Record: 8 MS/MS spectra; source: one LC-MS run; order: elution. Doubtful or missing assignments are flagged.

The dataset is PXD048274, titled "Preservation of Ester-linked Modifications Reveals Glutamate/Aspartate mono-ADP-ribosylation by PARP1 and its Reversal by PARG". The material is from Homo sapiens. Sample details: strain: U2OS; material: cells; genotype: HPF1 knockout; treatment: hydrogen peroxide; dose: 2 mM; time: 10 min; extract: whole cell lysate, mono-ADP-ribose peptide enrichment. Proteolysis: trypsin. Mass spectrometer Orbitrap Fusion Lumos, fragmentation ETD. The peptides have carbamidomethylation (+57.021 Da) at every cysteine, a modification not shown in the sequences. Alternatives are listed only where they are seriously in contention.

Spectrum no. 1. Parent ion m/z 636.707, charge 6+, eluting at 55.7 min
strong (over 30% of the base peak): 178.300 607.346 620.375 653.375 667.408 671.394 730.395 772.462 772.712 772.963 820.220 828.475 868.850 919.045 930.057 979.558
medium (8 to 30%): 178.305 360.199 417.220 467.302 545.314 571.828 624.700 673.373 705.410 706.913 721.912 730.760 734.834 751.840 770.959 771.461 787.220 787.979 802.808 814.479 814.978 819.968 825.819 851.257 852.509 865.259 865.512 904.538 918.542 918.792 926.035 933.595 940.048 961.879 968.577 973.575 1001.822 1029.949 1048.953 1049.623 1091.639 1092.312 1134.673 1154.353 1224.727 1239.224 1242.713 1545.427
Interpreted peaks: nothing assigned
What it could be: none found

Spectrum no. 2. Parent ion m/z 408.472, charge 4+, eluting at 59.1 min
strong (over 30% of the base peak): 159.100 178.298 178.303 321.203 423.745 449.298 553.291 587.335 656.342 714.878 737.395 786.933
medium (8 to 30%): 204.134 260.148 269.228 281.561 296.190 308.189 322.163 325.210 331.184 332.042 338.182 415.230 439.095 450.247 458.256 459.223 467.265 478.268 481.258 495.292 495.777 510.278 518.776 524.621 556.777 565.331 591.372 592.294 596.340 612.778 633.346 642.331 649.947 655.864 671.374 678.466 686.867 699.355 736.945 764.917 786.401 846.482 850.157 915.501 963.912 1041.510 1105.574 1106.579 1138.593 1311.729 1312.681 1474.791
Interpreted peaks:
z1: 159.100
c2: 204.134
z2: 322.163
y2: 338.182
c7 2+: 423.745
z7 2+: 450.247
z3: 459.223
c8 2+: 481.258
c4: 495.292
z8 2+: 518.776
c10 2+: 587.335
c5: 596.340
z10 2+: 633.346
c11 2+: 655.864
z5: 671.374
z11 2+: 714.878
c12 2+: 737.395
z6: 786.401
c7: 846.482
y7: 915.501
z9+H: 1138.593
What it could be:
- SVYKTHIDVIHYR	99%
Modifications: none | Molecular formula: C75H115N21O20 | Monoisotopic mass: 1629.8627 Da | Explained intensity: 38%

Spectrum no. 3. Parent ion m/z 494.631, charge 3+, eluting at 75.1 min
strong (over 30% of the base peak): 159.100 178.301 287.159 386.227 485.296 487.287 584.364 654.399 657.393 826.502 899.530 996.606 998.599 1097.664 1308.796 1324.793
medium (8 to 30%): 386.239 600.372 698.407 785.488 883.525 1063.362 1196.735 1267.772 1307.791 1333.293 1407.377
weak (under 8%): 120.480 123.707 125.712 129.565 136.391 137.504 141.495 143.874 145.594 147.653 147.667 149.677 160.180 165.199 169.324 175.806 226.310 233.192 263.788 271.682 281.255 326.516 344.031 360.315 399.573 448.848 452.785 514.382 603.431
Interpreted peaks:
z1: 159.100
z3: 287.159
z4: 386.227
c4: 386.239
z5: 485.296
c5: 487.287
z6: 584.364
c6: 600.372
z13 2+: 654.399
c7: 657.393
z7: 698.407
c8: 785.488
z8: 826.502
z9: 883.525
c9: 899.530
z10: 996.606
c10: 998.599
c11: 1097.664
c12: 1196.735
c13: 1267.772
z13: 1307.791
z13+H: 1308.796
c14: 1324.793
What it could be:
- TGIPTLGKNVVVAGR	99%
Modifications: none | Molecular formula: C65H116N20O19 | Monoisotopic mass: 1480.8726 Da | Explained intensity: 74%

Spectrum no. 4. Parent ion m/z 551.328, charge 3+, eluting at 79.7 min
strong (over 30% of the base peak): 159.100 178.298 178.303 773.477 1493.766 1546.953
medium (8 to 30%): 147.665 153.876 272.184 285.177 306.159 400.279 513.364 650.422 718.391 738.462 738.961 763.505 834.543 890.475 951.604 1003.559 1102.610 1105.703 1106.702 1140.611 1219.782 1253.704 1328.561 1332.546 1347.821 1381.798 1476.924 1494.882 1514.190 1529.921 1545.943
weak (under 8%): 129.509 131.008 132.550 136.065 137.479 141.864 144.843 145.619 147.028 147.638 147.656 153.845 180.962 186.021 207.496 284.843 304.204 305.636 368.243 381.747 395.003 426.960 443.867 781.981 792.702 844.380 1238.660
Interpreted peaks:
z1: 159.100
z2: 272.184
c2: 306.159
z3: 400.279
z4: 513.364
z5: 650.422
c6: 718.391
z13 2+: 738.462
z13 2+ isotope: 738.961
z6: 763.505
z7: 834.543
c8: 890.475
y8: 951.604
c9: 1003.559
z10: 1105.703
z10+H: 1106.702
c10: 1140.611
z11+H: 1219.782
c11: 1253.704
z12: 1347.821
c12: 1381.798
z13+H: 1476.924
c13: 1494.882
What it could be:
- CKELGITALHIKLR	99%
Modifications: only the fixed ones | Molecular formula: C73H130N22O19S | Monoisotopic mass: 1650.9603 Da | Explained intensity: 41%

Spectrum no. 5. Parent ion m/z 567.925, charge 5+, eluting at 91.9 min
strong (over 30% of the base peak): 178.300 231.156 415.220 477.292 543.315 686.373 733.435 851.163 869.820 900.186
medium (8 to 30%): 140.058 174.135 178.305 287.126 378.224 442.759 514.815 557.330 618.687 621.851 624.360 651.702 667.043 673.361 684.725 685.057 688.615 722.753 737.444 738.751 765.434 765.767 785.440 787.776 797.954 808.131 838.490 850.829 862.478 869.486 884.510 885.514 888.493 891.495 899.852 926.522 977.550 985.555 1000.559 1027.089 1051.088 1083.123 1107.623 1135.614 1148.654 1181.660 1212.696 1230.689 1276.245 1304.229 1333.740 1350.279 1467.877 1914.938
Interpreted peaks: nothing assigned
What it could be: no confident match

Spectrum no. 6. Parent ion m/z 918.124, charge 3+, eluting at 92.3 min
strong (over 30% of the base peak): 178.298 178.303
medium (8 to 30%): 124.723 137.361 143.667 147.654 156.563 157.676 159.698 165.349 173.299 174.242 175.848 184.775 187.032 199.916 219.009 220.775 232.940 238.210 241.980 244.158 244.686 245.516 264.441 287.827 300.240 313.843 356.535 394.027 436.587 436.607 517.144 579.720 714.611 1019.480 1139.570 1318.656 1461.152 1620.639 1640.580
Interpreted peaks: nothing assigned
What it could be: no peptide assigned

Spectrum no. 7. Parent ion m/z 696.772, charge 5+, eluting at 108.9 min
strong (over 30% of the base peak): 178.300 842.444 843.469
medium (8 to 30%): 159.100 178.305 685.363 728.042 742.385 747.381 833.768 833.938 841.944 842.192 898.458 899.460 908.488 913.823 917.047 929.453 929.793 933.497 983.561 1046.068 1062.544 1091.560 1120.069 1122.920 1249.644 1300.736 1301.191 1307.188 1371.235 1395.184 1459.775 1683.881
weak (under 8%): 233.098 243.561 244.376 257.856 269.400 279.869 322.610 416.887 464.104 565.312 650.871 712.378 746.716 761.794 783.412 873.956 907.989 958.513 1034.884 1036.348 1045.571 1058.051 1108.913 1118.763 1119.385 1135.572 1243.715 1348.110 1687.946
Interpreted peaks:
z1: 159.100
z5+H: 565.312
c12 2+: 650.871
c6: 685.363
z6+H: 712.378
c7: 742.385
z21 3+: 746.716
z14 2+: 783.412
z15 2+: 833.938
c16 2+: 843.469
z16 2+: 898.458
c17 2+: 907.989
c17 2+ isotope: 908.488
z25 3+: 913.823
c18 2+: 958.513
c9: 983.561
c29 3+: 1034.884
z19 2+: 1062.544
c11: 1243.715
z23 2+: 1249.644
c12: 1300.736
What it could be:
- VEADRPGKLFIGGLNTETNEKALEAVFGKYGR	90%
Modifications: none | Molecular formula: C155H247N43O48 | Monoisotopic mass: 3478.8209 Da | Explained intensity: 33%

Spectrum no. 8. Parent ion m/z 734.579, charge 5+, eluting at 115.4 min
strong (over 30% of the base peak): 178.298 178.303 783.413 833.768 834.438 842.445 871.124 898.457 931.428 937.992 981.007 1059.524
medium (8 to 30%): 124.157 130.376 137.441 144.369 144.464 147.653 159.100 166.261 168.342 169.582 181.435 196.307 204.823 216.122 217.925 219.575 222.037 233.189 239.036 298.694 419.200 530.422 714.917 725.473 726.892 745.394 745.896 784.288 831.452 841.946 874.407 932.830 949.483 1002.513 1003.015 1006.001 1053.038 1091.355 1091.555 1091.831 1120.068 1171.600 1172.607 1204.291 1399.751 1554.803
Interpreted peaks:
z1: 159.100
z2: 216.122
c13 2+: 745.394
c13 2+ isotope: 745.896
z14 2+: 783.413
z24 3+: 871.124
c7: 874.407
z16 2+: 898.457
c8: 931.428
z26 3+: 932.830
c17 2+: 937.992
c18 2+: 1002.513
c18 2+ isotope: 1003.015
z18 2+: 1006.001
c19 2+: 1053.038
c9: 1059.524
c10-H: 1171.600
c10: 1172.607
What it could be:
- [Acetyl]-M[Oxidation]VEADRPGKLFIGGLNTETNEKALEAVFGKYGR	55%
- [Acetyl]-MVEADRP[Oxidation]GKLFIGGLNTETNEKALEAVFGKYGR	30%